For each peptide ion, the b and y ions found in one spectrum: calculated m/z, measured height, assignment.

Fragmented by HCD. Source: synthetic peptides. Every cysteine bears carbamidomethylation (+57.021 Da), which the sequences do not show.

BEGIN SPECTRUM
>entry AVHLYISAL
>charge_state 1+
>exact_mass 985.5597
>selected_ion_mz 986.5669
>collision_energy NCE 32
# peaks
(308.1717,1000) b(3)+
(421.2558,670) b(4)+
(584.3191,520) b(5)+
(697.4032,180) b(6)+
(784.4352,50) b(7)+
(816.4614,40) y(7)+
(855.4723,40) b(8)+
END SPECTRUM

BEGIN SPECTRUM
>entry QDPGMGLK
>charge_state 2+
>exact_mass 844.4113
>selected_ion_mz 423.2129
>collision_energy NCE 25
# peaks
(147.1128,100) y(1)+
(244.0928,160) b(2)+
(260.1969,20) y(2)+
(301.6702,1000) y(6)++
(317.2183,170) y(3)+
(359.1836,20) y(7)++
(448.2588,60) y(4)+
(505.2803,160) y(5)+
(602.3331,850) y(6)+
(699.3130,10) b(7)+
(717.3600,50) y(7)+
END SPECTRUM

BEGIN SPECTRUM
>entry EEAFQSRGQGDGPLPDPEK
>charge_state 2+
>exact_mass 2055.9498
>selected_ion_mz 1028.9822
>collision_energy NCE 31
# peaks
(147.1128,70) y(1)+
(259.0925,10) b(2)+
(276.1554,40) y(2)+
(330.1296,50) b(3)+
(373.2082,1000) y(3)+
(488.2351,20) y(4)+
(585.2878,420) y(5)+
(790.8868,20) y(15)++
(848.3897,20) b(7)+
(852.4462,320) y(8)+
(899.9396,50) y(17)++
(905.4112,10) b(8)+
(1024.4945,20) y(10)+
(1033.4697,20) b(9)+
(1090.4912,10) b(10)+
(1205.5182,340) b(11)+
(1262.5397,20) b(12)+
(1472.6764,140) b(14)+
(1684.7561,80) b(16)+
END SPECTRUM

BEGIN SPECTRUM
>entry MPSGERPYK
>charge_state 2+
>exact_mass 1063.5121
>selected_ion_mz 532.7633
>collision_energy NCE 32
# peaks
(147.1128,60) y(1)+
(229.1005,50) b(2)+
(316.1326,40) b(3)+
(407.2289,30) y(3)+
(418.7167,70) y(7)++
(459.7105,10) b(8)++
(467.2431,1000) y(8)++
(563.3300,40) y(4)+
(692.3726,20) y(5)+
(749.3940,140) y(6)+
(836.4261,440) y(7)+
(918.4138,20) b(8)+
(933.4789,390) y(8)+
END SPECTRUM

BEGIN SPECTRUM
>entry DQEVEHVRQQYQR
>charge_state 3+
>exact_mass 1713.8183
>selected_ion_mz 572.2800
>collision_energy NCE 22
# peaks
(175.1190,20) y(1)+
(244.0928,370) b(2)+
(373.1354,180) b(3)+
(439.7332,80) y(6)++
(472.2038,50) b(4)+
(489.2674,70) y(7)++
(497.2411,30) b(8)++
(557.7969,190) y(8)++
(561.2703,130) b(9)++
(601.2464,30) b(5)+
(622.3182,430) y(9)++
(671.8524,460) y(10)++
(736.3737,1000) y(11)++
(738.3053,20) b(6)+
(770.8606,20) b(12)++
(837.3737,20) b(7)+
END SPECTRUM